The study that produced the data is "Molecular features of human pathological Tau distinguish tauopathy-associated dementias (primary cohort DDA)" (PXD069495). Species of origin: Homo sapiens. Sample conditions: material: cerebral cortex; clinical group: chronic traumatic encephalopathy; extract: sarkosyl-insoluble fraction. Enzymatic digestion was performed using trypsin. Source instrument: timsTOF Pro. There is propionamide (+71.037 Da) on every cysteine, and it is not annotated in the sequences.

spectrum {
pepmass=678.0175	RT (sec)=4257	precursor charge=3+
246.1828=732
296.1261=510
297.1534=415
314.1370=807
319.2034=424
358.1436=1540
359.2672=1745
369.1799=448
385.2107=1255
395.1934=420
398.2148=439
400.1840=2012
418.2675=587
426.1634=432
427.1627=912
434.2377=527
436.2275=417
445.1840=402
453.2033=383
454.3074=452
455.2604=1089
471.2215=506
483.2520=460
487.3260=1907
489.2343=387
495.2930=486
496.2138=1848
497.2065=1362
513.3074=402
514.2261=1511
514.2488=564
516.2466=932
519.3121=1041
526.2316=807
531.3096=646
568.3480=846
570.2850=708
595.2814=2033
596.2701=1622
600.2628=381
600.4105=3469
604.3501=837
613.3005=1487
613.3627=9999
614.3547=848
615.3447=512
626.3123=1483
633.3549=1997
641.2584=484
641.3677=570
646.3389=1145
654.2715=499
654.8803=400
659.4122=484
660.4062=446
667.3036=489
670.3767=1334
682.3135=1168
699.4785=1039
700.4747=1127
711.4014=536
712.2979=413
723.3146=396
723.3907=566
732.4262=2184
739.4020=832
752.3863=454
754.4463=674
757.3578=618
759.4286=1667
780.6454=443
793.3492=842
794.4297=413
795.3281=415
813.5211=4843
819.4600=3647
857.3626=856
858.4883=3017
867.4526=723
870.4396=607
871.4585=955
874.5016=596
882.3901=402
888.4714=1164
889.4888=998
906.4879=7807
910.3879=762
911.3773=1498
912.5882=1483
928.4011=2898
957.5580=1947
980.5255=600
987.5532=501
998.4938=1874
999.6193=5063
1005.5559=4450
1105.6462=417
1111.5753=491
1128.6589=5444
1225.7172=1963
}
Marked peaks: y9 906.4879; y10 1005.5559; y8 819.4600; b9 928.4011; y7 732.4262; b6-H2O 595.2814; NAVS[Formyl] internal 400.1840; y6 633.3549; b5-H2O 496.2138; b6-NH3 596.2701; b5 514.2261; b9-NH3 911.3773; b6 613.3005; b5-NH3 497.2065; y9-H2O 888.4714; y5 519.3121; b8 857.3626; b9-H2O 910.3879; y4 418.2675; y6-H2O 615.3447; y10-H2O 987.5532; b4-NH3 426.1634; y3 319.2034
Rank 1: EQANAVS[Formyl]EAVVSSVNTVATK
Match confidence: likely, 80%